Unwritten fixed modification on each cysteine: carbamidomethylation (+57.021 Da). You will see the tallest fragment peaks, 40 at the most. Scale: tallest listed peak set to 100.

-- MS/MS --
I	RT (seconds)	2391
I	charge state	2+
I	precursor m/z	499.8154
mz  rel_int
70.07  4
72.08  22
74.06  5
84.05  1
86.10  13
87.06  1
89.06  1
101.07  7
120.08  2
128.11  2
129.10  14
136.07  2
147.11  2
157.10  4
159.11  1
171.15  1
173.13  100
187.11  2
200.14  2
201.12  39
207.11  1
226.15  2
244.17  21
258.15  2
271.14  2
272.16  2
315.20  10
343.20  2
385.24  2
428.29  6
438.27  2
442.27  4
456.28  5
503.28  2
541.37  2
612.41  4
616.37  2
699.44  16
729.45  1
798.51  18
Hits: {"TVVSAILAPK": "99%"}
Modifications: none | Elemental formula: C46H83N11O13 | Calculated mass: 997.6172 Da | Explained intensity: 87% | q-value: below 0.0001 | From protein: Phenylalanine--tRNA ligase beta subunit (pheT, Q9A9E5) | Measured neutral mass: 997.616 Da | Residues the ladder does not order: T1-V2
Explained peaks:
173.13	a_2
201.12	b_2
72.08	immonium V
244.17	y_2
798.51	y_8
699.44	y_7
129.10	y_1-H2O
86.10	immonium L/I
315.20	y_3
428.29	y_4
74.06	a_1
612.41	y_6
70.07	immonium P
147.11	y_1
272.16	int SAI
385.24	int SAIL
258.15	int VSA
541.37	y_5
226.15	y_2-H2O
187.11	int VS
159.11	int VS-CO

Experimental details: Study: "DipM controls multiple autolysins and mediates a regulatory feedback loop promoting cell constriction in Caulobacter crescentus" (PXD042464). The sample analysed here came from Caulobacter vibrioides. Experimental condition: strain: NA1000 derivative; material: cells; extract: anti-FLAG co-immunoprecipitation after formaldehyde crosslinking. The protease here was trypsin. Spectra were acquired by HCD fragmentation; the instrument was Q Exactive Plus.